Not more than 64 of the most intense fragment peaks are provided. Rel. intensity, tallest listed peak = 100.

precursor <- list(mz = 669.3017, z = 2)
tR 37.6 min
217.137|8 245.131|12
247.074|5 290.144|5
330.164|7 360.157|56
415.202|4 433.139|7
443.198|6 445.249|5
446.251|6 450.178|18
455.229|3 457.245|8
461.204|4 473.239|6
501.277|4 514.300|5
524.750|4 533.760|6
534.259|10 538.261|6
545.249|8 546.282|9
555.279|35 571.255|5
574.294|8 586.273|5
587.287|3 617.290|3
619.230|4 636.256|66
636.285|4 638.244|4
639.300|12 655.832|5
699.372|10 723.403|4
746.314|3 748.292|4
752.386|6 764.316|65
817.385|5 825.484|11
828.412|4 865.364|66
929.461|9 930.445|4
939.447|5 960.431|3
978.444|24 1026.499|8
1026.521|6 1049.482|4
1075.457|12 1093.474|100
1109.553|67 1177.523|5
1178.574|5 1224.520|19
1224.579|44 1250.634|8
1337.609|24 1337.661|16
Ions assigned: y2 +DR at 290.14, y3 +C[Carbamidomethyl] at 450.18, y4 +W at 636.26, y5 +Q at 764.32, y6 +T at 865.36, y7 +L at 978.44, y8 +D at 1093.47, y9 +M at 1224.52, b2 +LM at 245.13, b3 +D at 360.16, b4 +L at 473.24, b5 +T at 574.29, y4-17 at 619.23, y5-18 at 746.31, y7-18 at 960.43, y8-18 at 1075.46, b4-18 at 455.23, a2 at 217.14, a4 at 445.25, internal MD at 247.07, internal DLT at 330.16, internal MDLT at 461.20
Call: LMDLTQWC[Carbamidomethyl]DR
Probability correct: 0.99
Modifications: carbamidomethylation on C8
Molecular formula: C56H88N16O18S2
Calculated monoisotopic mass: 1336.5904 Da
Cleavages seen: 8 of 9
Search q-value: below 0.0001
Taxon: Caulobacter vibrioides
Order taken from the database: D9-R10

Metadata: The sample was sourced from Caulobacter vibrioides NA1000. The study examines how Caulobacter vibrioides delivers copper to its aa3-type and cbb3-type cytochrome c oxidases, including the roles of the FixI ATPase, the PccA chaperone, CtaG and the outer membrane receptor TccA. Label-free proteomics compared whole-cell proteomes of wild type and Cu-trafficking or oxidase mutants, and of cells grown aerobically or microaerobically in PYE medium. Recorded for this sample: strain: NA1000; material: whole cells. Protein digestion was performed with trypsin. Instrument of acquisition: timsTOF Pro.